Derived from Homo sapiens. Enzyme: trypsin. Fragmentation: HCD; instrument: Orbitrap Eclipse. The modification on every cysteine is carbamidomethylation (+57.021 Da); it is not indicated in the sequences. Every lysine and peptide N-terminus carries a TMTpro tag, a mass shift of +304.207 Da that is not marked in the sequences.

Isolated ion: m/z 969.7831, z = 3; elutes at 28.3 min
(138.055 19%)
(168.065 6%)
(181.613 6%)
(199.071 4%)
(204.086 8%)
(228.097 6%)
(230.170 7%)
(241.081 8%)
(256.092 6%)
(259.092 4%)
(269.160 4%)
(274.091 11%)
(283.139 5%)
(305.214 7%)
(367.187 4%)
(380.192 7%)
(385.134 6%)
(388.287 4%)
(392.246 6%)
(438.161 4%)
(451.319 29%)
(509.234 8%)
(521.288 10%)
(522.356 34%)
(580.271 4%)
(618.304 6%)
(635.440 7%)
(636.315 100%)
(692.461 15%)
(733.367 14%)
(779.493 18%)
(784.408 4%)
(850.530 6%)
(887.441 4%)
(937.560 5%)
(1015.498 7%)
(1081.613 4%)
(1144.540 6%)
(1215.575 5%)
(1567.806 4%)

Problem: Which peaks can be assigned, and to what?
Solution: int EE-H2O 241.081; int EE 259.092; int PGQ 283.139; whole tag 305.214; int PPGQ 380.192; b1 392.246; y1 451.319; int PPGQE 509.234; b2 521.288; y2 522.356; int PPGQEA 580.271; b3-H2O 618.304; y3 635.440; b3 636.315; y4 692.461; b4 733.367; y5 779.493; y6 850.530; b6 887.441; y7 937.560; b7 1015.498; y9 1081.613; b8 1144.540; b9 1215.575

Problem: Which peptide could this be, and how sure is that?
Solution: SEDPPGQEAGS[Phospho]EEEGSSASGLAK
ID confidence: fairly confident, 90%
Runners-up: SEDPPGQEAGSEEEGS[Phospho]SASGLAK (doubtful, 5%)
The doubt is over which residue is modified.

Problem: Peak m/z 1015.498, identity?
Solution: m/z 1015.498 = b7; the first 7 residues (SEDPPGQ), charge 1+.